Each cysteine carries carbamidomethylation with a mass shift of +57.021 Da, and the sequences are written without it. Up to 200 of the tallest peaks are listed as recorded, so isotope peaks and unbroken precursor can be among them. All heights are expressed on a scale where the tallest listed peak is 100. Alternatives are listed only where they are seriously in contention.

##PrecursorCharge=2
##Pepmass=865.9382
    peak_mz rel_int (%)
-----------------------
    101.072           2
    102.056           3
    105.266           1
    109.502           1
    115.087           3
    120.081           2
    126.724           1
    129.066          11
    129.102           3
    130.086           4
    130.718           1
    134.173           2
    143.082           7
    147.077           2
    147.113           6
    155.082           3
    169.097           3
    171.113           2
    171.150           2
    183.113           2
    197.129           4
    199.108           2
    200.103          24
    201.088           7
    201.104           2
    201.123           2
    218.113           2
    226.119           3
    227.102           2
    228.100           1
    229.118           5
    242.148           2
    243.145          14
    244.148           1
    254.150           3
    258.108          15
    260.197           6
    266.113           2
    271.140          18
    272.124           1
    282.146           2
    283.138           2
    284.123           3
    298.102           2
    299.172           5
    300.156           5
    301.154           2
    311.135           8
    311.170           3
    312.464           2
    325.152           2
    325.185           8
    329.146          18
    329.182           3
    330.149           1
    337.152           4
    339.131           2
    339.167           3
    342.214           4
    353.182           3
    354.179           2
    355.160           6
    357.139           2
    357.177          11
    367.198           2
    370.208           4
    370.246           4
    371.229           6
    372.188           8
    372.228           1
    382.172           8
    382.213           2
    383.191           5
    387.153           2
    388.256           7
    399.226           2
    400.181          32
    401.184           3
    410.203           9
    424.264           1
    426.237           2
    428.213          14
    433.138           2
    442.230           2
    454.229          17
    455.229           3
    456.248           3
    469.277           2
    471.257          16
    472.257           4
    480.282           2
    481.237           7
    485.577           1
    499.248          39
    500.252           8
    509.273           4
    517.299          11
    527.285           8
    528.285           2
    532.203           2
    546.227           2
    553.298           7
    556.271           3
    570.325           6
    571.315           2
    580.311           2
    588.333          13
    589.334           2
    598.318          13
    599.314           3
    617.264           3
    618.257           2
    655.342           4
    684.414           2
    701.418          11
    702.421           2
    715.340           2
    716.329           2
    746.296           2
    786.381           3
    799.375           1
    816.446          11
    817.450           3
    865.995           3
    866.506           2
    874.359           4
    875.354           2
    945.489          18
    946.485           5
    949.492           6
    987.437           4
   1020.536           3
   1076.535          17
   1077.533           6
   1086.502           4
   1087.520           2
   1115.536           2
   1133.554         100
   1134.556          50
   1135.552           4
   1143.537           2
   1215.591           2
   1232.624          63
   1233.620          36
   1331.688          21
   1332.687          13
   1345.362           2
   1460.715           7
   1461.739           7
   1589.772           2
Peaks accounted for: 147.113 [y1 +K], 260.197 [y2 +I], 388.256 [y3 +Q], 517.299 [y4 +E], 588.333 [y5 +A], 701.418 [y6 +L], 816.446 [y7 +D], 945.489 [y8 +E], 1076.535 [y9 +M], 1133.554 [y10 +G], 1232.624 [y11 +V], 1331.688 [y12 +V], 143.082 [b2 +AA], 200.103 [b3 +G], 271.140 [b4 +A], 400.181 [b5 +E], 499.248 [b6 +V], 598.318 [b7 +V], 655.342 [b8 +G], 786.381 [b9 +M], 1143.537 [b12 +EDL], 129.102 [y1-H2O], 130.086 [y1-NH3], 370.246 [y3-H2O], 371.229 [y3-NH3], 570.325 [y5-H2O], 571.315 [y5-NH3], 1115.536 [y10-H2O], 1215.591 [y11-NH3], 382.172 [b5-H2O], 481.237 [b6-H2O], 580.311 [b7-H2O], 115.087 [a2], 243.145 [a4], 372.188 [a5], 471.257 [a6], 129.066 [internal-AG], 201.088 [internal-AE], 201.123 [internal-EV-CO], 229.118 [internal-EV], 242.148 [internal-QI], 258.108 [internal-EQ], 282.146 [internal-AEV-H2O], 300.156 [internal-AEV], 311.135 [internal-AEQ-H2O], 329.146 [internal-AEQ], 357.177 [internal-GAEV], 399.226 [internal-AEVV], 433.138 [internal-GMED], 442.230 [internal-LAEQ], 101.072 [Imm-Q], 102.056 [Imm-E], 201.104 [b3 iso1], 244.148 [a4 iso1], 330.149 [internal-AEQ iso1], 401.184 [b5 iso1], 472.257 [a6 iso1], 500.252 [b6 iso1], 589.334 [y5 iso1], 702.421 [y6 iso1], 817.450 [y7 iso1], 946.485 [y8 iso1], 1077.533 [y9 iso1], 1134.556 [y10 iso1], 1135.552 [y10 iso2], 1233.620 [y11 iso1], 1332.687 [y12 iso1]
Peptide call: AAGAEVVGMEDLAEQIK
Confidence in the match: 0.99
Lower-ranked matches: n/a
Modified residues: none
Chemical formula: C73H123N19O27S
Monoisotopic mass: 1729.8557 Da
Precursor error: +3.6 ppm
Explained intensity: 74%
Backbone bonds with an ion: 15 of 16
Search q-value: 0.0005
Residues whose order the peaks leave open: none

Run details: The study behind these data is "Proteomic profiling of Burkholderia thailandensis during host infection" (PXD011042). Species listed for the study: Homo sapiens and Burkholderia thailandensis. Conditions of this sample: extract: total lysate (input); fraction: gel band 9. Peptides were generated by digestion with trypsin. What were the spectra measured on? Q Exactive.